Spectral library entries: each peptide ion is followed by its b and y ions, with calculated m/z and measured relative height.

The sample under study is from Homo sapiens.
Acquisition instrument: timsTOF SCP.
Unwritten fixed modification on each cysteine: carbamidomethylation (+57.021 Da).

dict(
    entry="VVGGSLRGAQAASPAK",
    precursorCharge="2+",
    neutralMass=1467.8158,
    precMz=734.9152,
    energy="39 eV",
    data={
    315.2027: (1000, "y3+"),
    402.2347: (613, "y4+"),
    473.2718: (71, "y5+"),
    544.3090: (471, "y6+"),
    797.4628: (594, "b9+"),
    925.5214: (264, "b10+"),
    996.5585: (361, "b11+"),
    1067.5956: (458, "b12+"),
    1069.6113: (555, "y11+"),
    1154.6277: (264, "b13+"),
    1156.6433: (155, "y12+"),
    1270.6863: (478, "y14+")
}
)

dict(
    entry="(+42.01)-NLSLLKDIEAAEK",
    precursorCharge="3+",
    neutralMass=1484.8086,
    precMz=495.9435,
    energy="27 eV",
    data={
    356.2236: (665, "b6++"),
    413.7371: (651, "b7++"),
    452.2427: (906, "y8++"),
    470.2791: (1000, "b8++"),
    547.2722: (517, "y5+"),
    565.3268: (758, "y10++"),
    605.8375: (645, "b11++"),
    660.3563: (423, "y6+"),
    826.4669: (490, "b7+")
}
)

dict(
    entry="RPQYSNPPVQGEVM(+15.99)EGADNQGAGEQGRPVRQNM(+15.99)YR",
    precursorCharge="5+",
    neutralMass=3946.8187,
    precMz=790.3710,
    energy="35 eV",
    data={
    338.1823: (47, "y2+"),
    373.6826: (146, "b6++"),
    382.2197: (98, "b3+"),
    422.2090: (312, "b7++"),
    442.2138: (219, "y6++"),
    470.7354: (482, "b8++"),
    520.2696: (208, "b9++"),
    540.2744: (248, "y8++"),
    545.2831: (193, "b4+"),
    584.2989: (149, "b10++"),
    612.8096: (157, "b11++"),
    632.3151: (219, "b5+"),
    677.3309: (127, "b12++"),
    726.8651: (234, "b13++"),
    746.3580: (1000, "b6+"),
    800.3828: (458, "b14++"),
    843.4108: (146, "b7+"),
    893.4149: (123, "b16++"),
    988.9771: (174, "y17++"),
    1039.5320: (227, "b9+"),
    1167.5906: (125, "b10+"),
    1224.6119: (168, "b11+"),
    1353.6545: (132, "b12+")
}
)

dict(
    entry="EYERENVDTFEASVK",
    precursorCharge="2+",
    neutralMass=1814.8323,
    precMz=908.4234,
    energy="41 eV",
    data={
    333.2133: (1000, "y3+"),
    404.2504: (955, "y4+"),
    533.2930: (676, "y5+"),
    781.4091: (648, "y7+"),
    896.4360: (117, "y8+"),
    920.4108: (604, "b7+"),
    1035.4377: (81, "b8+")
}
)

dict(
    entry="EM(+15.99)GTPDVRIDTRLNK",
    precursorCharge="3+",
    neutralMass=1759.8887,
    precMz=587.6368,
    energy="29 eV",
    data={
    557.8382: (957, "y9++"),
    631.3886: (565, "y5+"),
    647.2341: (333, "b6+"),
    663.8781: (1000, "y11++"),
    742.9126: (833, "y13++")
}
)

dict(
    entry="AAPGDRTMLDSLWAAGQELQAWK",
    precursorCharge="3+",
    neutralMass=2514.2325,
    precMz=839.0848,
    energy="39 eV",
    data={
    333.1921: (253, "y2+"),
    404.2292: (237, "y3+"),
    480.2509: (708, "y8++"),
    514.7451: (332, "b10++"),
    515.7695: (435, "y9++"),
    532.2878: (352, "y4+"),
    558.2611: (423, "b11++"),
    568.2838: (296, "b6+"),
    614.8032: (40, "b12++"),
    644.3276: (257, "y11++"),
    645.3719: (447, "y5+"),
    669.3315: (245, "b7+"),
    707.8428: (1000, "b13++"),
    743.3614: (510, "b14++"),
    774.4145: (166, "y6+"),
    800.3719: (482, "b8+"),
    801.8992: (538, "y14++"),
    902.4730: (233, "y7+"),
    913.4560: (285, "b9+"),
    959.4945: (221, "y8+"),
    992.4833: (427, "b19++"),
    1028.4829: (249, "b10+"),
    1030.5316: (237, "y9+"),
    1056.5126: (482, "b20++"),
    1092.0311: (407, "b21++"),
    1101.5687: (217, "y10+"),
    1115.5150: (217, "b11+"),
    1228.5990: (194, "b12+"),
    1414.6783: (296, "b13+")
}
)

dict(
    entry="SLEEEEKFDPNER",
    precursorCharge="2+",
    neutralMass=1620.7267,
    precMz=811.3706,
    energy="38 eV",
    data={
    330.1660: (381, "b3+"),
    515.2573: (1000, "y4+"),
    588.2512: (270, "b5+"),
    630.2842: (251, "y5+"),
    717.2938: (409, "b6+"),
    777.3526: (246, "y6+"),
    905.4476: (354, "y7+"),
    992.4571: (209, "b8+"),
    1034.4901: (274, "y8+"),
    1107.4840: (158, "b9+")
}
)